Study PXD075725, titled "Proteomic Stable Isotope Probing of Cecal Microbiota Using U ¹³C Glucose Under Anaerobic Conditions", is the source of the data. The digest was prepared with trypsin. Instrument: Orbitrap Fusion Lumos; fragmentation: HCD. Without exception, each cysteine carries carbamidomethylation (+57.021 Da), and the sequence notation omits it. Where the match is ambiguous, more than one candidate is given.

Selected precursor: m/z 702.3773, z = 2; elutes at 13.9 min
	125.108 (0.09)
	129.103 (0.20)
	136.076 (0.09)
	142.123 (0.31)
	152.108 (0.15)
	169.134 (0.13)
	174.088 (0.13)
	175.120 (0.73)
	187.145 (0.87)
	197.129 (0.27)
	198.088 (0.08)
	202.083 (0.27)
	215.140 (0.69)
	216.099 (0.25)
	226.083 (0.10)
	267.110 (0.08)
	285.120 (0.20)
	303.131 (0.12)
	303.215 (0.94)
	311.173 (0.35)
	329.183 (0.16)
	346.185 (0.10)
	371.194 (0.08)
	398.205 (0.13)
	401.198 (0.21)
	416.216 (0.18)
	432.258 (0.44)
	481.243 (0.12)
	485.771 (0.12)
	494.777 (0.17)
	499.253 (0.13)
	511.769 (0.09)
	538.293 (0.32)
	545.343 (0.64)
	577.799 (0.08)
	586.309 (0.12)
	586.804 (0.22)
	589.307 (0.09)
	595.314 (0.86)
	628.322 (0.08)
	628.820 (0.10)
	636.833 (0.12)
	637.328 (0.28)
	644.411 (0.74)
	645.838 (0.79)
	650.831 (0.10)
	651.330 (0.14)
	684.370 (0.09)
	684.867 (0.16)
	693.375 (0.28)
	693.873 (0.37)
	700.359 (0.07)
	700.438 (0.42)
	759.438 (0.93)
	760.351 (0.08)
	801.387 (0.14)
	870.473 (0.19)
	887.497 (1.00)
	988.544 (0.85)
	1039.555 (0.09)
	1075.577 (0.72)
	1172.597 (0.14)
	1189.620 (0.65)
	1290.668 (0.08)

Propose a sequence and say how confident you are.
* LTNSTQDVLEKR, probability 99%

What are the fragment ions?
  887.50 y7
  303.22 y2
  759.44 y6
  187.15 a2
  595.31 y10²⁺
  988.54 y8
  645.84 y11²⁺
  644.41 y5
  175.12 y1
  1075.58 y9
  215.14 b2
  1189.62 y10
  545.34 y4
  432.26 y3
  693.87 prec-NH3²⁺
  311.17 b3-H2O
  538.29 y9²⁺
  693.38 prec-H2O²⁺
  637.33 y11-NH3²⁺
  202.08 internal NS
  197.13 b2-H2O
  216.10 internal TN
  586.80 y10-NH3²⁺
  285.12 internal TNS-H2O
  870.47 y7-NH3
  416.22 b4
  494.78 y8²⁺
  329.18 b3
  1172.60 y10-NH3
  398.21 b4-H2O
  174.09 internal NS-CO
  499.25 b5-H2O
  303.13 internal TNS
  586.31 y10-H2O²⁺
  636.83 y11-H2O²⁺
  485.77 y8-H2O²⁺
  760.35 b7
  1290.67 y11
  198.09 internal TN-H2O